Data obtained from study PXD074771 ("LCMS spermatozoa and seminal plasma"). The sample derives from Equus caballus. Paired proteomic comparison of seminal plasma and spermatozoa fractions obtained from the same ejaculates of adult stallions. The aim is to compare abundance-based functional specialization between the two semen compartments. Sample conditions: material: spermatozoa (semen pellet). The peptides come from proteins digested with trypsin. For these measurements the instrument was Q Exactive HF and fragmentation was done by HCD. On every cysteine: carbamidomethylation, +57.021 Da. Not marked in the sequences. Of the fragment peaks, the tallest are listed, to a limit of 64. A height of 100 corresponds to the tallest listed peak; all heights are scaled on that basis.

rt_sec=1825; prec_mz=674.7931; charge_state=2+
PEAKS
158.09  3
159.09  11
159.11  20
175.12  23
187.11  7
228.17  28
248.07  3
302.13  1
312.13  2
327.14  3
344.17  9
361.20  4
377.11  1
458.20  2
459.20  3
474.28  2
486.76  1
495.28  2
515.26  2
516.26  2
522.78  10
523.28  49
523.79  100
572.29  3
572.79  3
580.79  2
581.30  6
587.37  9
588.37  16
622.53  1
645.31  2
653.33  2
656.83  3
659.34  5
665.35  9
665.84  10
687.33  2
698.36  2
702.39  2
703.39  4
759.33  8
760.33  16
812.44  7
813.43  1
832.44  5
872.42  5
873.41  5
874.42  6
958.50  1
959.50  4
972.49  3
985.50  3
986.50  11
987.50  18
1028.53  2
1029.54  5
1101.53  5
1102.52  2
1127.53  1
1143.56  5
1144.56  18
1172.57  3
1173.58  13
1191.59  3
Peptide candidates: unassigned